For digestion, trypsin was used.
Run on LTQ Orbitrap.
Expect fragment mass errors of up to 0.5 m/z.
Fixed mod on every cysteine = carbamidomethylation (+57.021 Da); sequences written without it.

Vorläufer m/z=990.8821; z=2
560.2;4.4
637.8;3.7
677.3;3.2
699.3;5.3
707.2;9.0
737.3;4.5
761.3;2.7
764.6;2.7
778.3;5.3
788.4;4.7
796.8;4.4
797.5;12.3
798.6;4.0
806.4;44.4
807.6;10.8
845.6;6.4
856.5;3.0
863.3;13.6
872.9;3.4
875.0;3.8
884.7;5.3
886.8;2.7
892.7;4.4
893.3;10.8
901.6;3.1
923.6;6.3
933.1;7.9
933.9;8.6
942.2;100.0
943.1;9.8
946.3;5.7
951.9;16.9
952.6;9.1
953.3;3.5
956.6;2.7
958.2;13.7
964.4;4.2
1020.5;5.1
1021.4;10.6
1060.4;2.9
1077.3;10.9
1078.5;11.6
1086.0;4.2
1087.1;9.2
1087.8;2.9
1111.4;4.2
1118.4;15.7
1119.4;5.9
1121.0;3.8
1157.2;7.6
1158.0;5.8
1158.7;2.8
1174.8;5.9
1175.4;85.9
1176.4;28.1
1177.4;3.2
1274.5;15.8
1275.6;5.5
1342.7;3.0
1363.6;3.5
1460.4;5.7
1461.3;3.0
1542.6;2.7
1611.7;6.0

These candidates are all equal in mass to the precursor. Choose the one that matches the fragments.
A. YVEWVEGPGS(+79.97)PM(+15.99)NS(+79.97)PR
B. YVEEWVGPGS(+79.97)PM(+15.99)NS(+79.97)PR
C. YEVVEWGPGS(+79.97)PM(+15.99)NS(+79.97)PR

B

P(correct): 99%
Peak assignments: 637.8: y11²⁺, 699.3: y6-H3PO4, 707.2: b5, 788.4: b6-H2O, 797.5: y6, 798.6: y6 isotope, 806.4: b6, 807.6: b6 isotope, 863.3: b7, 942.2: precursor-H3PO4²⁺, 946.3: y7-H2O, 964.4: y7, 1020.5: y9-H3PO4, 1021.4: y8, 1118.4: y9, 1119.4: y9 isotope, 1175.4: y10, 1274.5: y11, 1275.6: y11 isotope, 1542.6: b13, 1611.7: b14-H3PO4